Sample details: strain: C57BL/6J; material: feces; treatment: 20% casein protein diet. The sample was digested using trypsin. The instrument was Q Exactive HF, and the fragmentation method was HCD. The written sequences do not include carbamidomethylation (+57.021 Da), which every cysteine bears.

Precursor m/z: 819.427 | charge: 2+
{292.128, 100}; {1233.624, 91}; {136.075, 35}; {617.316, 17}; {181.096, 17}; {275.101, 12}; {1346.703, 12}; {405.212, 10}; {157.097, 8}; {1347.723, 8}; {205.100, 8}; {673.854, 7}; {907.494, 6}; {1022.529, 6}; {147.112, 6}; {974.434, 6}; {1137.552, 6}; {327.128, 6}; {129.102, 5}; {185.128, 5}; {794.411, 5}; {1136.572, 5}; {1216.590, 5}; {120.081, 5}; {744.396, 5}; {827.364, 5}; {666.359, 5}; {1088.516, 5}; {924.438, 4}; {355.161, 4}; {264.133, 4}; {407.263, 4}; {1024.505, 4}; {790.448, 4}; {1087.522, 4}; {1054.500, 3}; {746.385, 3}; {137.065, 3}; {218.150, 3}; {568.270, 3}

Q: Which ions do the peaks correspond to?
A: y1+ 147.112; y3+ 407.263; y5+ 666.359; y6+ 794.411; y7+ 907.494; y8+ 1022.529; y9+ 1136.572; y10+ 1233.624; y10++ 617.316; y11+ 1346.703; y11++ 673.854; b2+ 292.128; b3+ 405.212; y1-H2O+ 129.102; y10-NH3+ 1216.590; b2-NH3+ 275.101; a2+ 264.133; internal PND 327.128; internal PNDLQ 568.270; immonium F 120.081; immonium Y 136.075

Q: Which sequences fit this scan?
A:
1. YQIPNDLQCVFIK - highly likely

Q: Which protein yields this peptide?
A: Kallikrein 1-related peptidase b27 (Klk1b27, Q9JM71, Mus musculus), residues 167 to 179 (not unique: other genes encoding it, 1).

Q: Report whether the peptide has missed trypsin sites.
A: No.

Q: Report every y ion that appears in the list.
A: y1, y3, y5, y6, y7, y8, y9, y10 and y11.

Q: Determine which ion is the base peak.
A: m/z 292.128 is due to b2+, that is, the first 2 residues (YQ), charge 1+.